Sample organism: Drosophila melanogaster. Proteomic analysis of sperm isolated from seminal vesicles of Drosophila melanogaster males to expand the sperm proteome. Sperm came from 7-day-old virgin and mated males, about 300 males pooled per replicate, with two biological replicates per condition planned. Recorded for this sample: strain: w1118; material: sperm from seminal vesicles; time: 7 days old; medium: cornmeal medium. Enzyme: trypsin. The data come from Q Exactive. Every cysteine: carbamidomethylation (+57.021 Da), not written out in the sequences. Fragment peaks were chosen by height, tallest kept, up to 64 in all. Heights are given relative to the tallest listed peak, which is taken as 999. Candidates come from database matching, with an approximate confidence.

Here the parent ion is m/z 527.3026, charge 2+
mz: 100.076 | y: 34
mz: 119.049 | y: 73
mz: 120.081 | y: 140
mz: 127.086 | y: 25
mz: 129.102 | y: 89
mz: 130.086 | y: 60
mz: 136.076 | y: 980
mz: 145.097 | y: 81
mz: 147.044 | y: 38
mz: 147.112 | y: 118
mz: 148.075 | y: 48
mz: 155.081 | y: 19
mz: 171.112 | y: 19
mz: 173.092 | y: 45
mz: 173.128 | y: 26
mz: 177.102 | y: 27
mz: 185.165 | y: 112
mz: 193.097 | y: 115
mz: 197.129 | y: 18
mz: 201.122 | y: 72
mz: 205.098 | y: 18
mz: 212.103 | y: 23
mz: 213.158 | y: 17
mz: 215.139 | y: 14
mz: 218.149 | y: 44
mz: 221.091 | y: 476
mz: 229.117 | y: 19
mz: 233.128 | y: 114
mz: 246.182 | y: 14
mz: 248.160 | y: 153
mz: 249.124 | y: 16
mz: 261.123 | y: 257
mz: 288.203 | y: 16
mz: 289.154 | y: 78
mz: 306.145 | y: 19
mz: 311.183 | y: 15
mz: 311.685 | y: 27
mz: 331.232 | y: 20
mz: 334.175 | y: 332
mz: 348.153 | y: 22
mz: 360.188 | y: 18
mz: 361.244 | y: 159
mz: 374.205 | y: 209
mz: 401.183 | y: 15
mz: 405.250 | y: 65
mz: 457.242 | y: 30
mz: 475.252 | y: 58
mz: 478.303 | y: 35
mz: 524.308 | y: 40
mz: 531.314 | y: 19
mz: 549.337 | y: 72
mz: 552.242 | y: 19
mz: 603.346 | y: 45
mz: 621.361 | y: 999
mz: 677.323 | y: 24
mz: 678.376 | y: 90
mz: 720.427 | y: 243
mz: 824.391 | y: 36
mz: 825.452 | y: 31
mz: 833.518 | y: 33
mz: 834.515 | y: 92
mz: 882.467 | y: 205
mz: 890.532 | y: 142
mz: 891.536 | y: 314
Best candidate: YGLVPYLTK, probability 99%
Modified residues: none
Chemical formula: C52H80N10O13
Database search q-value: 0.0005
Source protein: Cytosol aminopeptidase (S-Lap7, Q500X4)
Position in protein: 495-503
Protein's organism: Drosophila melanogaster
Observed mass: 1052.591 Da
Order taken from the database: none
Annotated peaks: 129.10 is y1-H2O | 130.09 is y1-NH3 | 136.08 is Imm-Y | 147.11 is y1 | 171.11 is int GL | 185.17 is int LV-CO | 193.10 is a2 | 197.13 is int VP | 213.16 is int LV | 215.14 is int LT | 221.09 is b2 | 233.13 is int PY-CO | 248.16 is y2 | 261.12 is int PY | 311.18 is y5++ | 334.18 is b3 | 360.19 is int VPY | 361.24 is y3 | 374.21 is int PYL | 475.25 is int PYLT | 524.31 is y4 | 603.35 is y5-H2O | 621.36 is y5 | 720.43 is y6 | 833.52 is y7 | 890.53 is y8